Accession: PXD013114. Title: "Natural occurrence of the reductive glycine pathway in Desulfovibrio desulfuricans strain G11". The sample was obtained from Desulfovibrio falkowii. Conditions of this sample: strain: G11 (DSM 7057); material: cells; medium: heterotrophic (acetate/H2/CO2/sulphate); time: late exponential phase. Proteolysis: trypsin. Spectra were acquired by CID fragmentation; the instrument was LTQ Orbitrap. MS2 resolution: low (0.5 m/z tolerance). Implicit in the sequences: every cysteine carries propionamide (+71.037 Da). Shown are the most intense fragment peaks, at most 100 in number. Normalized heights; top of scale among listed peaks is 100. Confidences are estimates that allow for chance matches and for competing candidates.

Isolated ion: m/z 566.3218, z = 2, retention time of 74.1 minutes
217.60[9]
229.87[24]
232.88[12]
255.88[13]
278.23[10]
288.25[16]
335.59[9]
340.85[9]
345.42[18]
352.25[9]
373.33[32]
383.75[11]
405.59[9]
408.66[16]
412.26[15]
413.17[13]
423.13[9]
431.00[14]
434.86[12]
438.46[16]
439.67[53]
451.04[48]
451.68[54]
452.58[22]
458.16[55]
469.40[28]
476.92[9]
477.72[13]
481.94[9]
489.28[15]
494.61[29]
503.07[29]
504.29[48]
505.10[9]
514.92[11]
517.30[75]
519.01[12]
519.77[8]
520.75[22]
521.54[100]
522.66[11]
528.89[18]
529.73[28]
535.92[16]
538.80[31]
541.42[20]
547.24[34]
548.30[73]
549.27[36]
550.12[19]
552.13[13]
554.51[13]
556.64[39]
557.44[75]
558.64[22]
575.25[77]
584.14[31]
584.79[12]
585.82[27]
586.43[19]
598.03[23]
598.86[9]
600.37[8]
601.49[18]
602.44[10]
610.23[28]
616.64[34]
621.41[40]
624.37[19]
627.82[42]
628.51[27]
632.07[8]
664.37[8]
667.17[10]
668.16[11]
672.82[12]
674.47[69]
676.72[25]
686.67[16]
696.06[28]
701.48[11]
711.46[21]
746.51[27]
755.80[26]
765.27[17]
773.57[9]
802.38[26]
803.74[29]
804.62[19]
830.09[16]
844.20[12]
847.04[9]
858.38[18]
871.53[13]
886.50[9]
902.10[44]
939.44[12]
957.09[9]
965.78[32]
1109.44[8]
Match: SSVALVADTLR
Assignment confidence: confident, 99%
Matched intensity: 14%; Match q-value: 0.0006; Protein's organism: Desulfovibrio falkowii
Matched peaks: 575.25 y5, 674.47 y6, 458.16 b5, 504.29 y4, 628.51 b7, 858.38 y8, 288.25 y2, 939.44 b10-H2O or y9-H2O, 505.10 y4 13C